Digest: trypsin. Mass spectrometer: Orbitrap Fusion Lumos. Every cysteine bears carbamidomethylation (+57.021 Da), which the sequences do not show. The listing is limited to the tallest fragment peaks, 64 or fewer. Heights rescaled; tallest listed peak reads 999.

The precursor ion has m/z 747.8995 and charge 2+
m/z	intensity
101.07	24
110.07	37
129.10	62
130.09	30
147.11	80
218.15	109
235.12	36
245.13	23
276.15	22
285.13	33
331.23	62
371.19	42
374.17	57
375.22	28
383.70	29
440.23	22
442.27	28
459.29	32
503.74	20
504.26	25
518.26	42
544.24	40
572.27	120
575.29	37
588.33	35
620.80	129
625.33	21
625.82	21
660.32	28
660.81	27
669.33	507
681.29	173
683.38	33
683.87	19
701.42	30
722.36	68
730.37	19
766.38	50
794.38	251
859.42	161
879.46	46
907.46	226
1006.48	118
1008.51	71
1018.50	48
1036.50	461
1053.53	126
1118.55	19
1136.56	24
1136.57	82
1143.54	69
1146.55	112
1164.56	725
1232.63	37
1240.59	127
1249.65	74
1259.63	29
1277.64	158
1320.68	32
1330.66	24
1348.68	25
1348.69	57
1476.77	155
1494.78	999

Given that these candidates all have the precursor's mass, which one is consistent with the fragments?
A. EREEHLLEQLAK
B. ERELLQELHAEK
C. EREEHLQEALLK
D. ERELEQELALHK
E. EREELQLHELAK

The peptide is EREEHLLEQLAK (A). For the b and y ions, the match counts are 15 for A, 4 for B, 7 for C, 3 for D and 9 for E.

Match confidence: 0.99
Peaks accounted for: 101.07 Q immonium, 110.07 H immonium, 129.10 y1-H2O, 130.09 y1-NH3, 147.11 y1, 218.15 y2, 331.23 y3, 371.19 int LEQ, 442.27 y4-NH3, 459.29 y4, 544.24 b4, 588.33 y5, 681.29 b5, 683.38 y11 2+, 701.42 y6, 766.38 a6, 794.38 b6, 879.46 a7, 907.46 b7, 1008.51 a8, 1018.50 b8-H2O, 1036.50 b8, 1136.57 a9, 1146.55 b9-H2O, 1164.56 b9, 1249.65 a10, 1259.63 b10-H2O, 1277.64 b10, 1320.68 a11, 1348.69 b11, 1494.78 parent